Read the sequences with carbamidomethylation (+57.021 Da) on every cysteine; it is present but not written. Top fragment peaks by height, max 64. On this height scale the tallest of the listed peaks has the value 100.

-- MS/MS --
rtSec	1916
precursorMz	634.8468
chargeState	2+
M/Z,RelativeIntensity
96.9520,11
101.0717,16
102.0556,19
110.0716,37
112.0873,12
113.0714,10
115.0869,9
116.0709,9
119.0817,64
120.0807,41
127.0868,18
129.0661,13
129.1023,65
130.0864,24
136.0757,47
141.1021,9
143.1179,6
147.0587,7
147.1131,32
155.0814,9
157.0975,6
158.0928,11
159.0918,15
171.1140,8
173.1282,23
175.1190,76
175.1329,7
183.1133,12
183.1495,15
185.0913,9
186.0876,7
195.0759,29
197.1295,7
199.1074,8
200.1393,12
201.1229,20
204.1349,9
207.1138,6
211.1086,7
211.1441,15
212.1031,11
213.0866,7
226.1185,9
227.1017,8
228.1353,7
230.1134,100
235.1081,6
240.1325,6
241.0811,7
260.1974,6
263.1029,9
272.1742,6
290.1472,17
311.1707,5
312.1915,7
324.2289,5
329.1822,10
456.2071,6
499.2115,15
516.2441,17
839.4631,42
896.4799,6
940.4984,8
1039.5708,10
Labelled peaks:
- 101.0717: Imm-Q
- 102.0556: Imm-E
- 112.0873: Imm-R-NH3
- 158.0928: y1-NH3
- 175.1190: y1
- 212.1031: b2-H2O
- 213.0866: b2-NH3
- 230.1134: b2
- 290.1472: y2
- 311.1707: b3-H2O
- 312.1915: internal-TPL
- 324.2289: internal-PLL
- 329.1822: b3
- 499.2115: y4-NH3
- 516.2441: y4
- 839.4631: y7
- 940.4984: y8
- 1039.5708: y9
Interpretation: TQVTPLLPEDR
P(correct): 99%
Modifications: none
Chemical formula: C55H93N15O19
Calculated mass: 1267.6772 Da
Precursor error: +1.4 ppm
Share of listed intensity explained: 36%
Backbone bonds with an ion: 6 of 10
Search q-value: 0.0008
Measured neutral mass: 1267.679 Da
Residues the ladder does not order: T1-Q2, P5-L7, P8-E9

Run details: Protease: trypsin. The peptide ions were fragmented by HCD.